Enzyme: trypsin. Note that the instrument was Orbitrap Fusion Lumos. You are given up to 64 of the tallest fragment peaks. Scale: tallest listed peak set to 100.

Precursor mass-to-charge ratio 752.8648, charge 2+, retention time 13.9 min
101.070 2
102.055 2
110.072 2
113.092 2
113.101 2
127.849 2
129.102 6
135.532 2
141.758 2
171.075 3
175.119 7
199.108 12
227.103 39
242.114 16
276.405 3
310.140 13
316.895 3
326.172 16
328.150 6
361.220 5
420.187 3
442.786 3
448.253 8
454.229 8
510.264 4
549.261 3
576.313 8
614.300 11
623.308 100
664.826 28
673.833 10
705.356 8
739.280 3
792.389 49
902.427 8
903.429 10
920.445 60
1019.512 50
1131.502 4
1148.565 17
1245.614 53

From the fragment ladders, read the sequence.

Charge 2+ and m/z 752.8648 put the neutral mass of the precursor at 1503.715 Da.

y series | from C-terminus | start H2O + H+ (19.018):
y1 175.119: +156.101 = R
y3 361.220: +186.101 = perhaps S + V (order unknown)
y4 448.253: +87.033 = S
y5 576.313: +128.060 = Q
y6 705.356: +129.043 = E
y7 792.389: +87.033 = S
y8 920.445: +128.056 = Q
y9 1019.512: +99.067 = V
y10 1148.565: +129.053 = E
y11 1245.614: +97.049 = P
Between the last y ion and the whole peptide (MH+): 259.11 = perhaps C(+57.02) + V, or M + Q (order unknown)

What the steps support is <259.11>PEVQSEQS<186.101>R; they leave the rest open.

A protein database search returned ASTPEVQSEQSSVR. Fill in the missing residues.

Gap 259.11 -> AST (259.117)
Gap 186.101 -> SV (186.100)
Peptide mass: 1503.717 Da (calculated).

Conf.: 99%
Ions assigned: 623.308: y11++ | 920.445: y8 | 1245.614: y11 | 1019.512: y9 | 792.389: y7 | 227.103: PE internal | 664.826: y12-H2O++ | 1148.565: y10 | 326.172: PEV internal | 242.114: b3-H2O | 310.140: TPE-H2O internal | 199.108: TP internal | 614.300: y11-H2O++ | 903.429: y8-NH3 | 673.833: y12++ | 902.427: y8-H2O | 448.253: y4 | 576.313: y5 | 454.229: PEVQ internal | 705.356: y6 | 175.119: y1 | 328.150: TPE internal | 361.220: y3 | 510.264: y9++ | 102.055: immonium E | 101.070: immonium Q